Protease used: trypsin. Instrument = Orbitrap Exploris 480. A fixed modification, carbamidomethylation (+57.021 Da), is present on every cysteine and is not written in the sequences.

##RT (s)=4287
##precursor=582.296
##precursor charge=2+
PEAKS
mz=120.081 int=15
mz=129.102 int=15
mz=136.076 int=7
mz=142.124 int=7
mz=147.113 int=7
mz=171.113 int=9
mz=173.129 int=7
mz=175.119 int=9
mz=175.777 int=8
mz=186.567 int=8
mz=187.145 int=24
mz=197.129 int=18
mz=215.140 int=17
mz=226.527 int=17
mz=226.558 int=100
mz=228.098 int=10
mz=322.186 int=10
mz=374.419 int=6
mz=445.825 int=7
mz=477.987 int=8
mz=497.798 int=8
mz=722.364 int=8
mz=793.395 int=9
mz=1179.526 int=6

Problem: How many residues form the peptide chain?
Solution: Length: 10 residues.

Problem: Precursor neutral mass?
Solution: Evaluating 2 × (m/z − 1.00728) gives 1162.577 Da.

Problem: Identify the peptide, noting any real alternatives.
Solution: LGAEAWVDFR (prob. 99%)

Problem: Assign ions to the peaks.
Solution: {"imm F": 120.081, "b2": 171.113, "y1": 175.119, "y2": 322.186, "y5": 722.364, "y6": 793.395}